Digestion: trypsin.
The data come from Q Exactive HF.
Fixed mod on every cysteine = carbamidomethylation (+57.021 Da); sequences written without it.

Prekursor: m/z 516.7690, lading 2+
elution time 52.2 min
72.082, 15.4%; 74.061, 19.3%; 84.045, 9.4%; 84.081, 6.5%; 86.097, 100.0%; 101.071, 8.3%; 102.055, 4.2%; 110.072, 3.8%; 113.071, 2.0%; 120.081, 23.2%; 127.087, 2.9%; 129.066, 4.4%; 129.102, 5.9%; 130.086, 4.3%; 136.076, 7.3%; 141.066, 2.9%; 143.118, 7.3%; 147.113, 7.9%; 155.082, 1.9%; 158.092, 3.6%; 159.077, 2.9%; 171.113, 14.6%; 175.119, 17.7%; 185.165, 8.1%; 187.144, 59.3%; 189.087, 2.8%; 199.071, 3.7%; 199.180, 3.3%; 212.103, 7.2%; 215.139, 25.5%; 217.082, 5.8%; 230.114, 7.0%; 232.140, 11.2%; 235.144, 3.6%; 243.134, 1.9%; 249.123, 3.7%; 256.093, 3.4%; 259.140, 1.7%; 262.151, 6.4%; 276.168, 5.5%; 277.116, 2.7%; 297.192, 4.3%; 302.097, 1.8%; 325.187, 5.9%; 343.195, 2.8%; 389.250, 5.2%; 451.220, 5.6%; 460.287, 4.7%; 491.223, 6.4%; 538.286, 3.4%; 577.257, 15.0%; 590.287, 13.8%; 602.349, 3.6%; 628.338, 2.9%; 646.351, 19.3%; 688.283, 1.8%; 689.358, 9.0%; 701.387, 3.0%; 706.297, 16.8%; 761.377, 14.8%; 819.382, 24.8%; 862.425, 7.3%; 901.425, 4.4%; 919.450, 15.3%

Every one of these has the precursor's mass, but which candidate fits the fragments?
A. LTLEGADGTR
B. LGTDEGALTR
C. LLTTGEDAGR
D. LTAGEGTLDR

Candidate B: LGTDEGALTR. Matches among the b and y ions: 4 for A, 9 for B, 3 for C and 4 for D.

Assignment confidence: high
Explained peaks:
m/z 175.119: y1 +R
m/z 276.168: y2 +T
m/z 389.250: y3 +L
m/z 460.287: y4 +A
m/z 646.351: y6 +EG
m/z 761.377: y7 +D
m/z 862.425: y8 +T
m/z 919.450: y9 +G
m/z 171.113: b2 +LG
m/z 158.092: y1-NH3
m/z 259.140: y2-NH3
m/z 628.338: y6-H2O
m/z 451.220: y9-H2O²⁺
m/z 143.118: a2
m/z 302.097: int(DEG)
m/z 74.061: immonium T
m/z 84.045: immonium E-H2O
m/z 86.097: immonium L/I
m/z 102.055: immonium E
Probable co-eluting peptide: GATLVVSGDGR (2+, m/z 516.28): b2 129.066, b3 230.114, y2 232.140, b4 343.195, y5 491.223, y6 590.287, y7 689.358